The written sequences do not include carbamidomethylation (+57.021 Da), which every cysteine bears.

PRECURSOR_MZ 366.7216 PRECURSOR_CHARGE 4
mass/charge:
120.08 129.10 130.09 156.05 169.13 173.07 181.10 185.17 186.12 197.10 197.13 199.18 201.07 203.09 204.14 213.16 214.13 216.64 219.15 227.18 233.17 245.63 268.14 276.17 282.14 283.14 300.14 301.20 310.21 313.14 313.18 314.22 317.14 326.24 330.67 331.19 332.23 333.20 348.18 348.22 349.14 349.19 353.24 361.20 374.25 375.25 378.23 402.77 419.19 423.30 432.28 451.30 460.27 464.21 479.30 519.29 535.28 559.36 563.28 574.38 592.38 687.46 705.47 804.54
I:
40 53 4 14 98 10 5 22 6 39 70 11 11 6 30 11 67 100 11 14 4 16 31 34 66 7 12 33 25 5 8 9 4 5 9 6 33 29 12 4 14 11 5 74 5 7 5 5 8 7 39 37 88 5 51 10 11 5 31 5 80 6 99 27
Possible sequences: {"RFVCPVILFKGK": "99%"}
Modifications: only the fixed ones; Chemical formula: C70H114N18O14S; Matched intensity: 42%; Residues the ladder does not order: R1-C4, G11-K12
Labelled peaks: 120.08 (F immonium), 129.10 (y1-H2O), 130.09 (y1-NH3), 186.12 (y2-H2O), 204.14 (y2), 282.14 (b4++), 301.20 (y8+++), 310.21 (int PVI), 314.22 (y3-H2O), 326.24 (int VIL), 330.67 (b5++), 332.23 (y3), 353.24 (y6++), 374.25 (int ILF), 375.25 (a3), 402.77 (y7++), 423.30 (int PVIL), 451.30 (y8++), 479.30 (y4), 535.28 (a4), 563.28 (b4), 592.38 (y5), 705.47 (y6), 804.54 (y7)

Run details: Organism of origin: Homo sapiens. Fragmentation was carried out by HCD.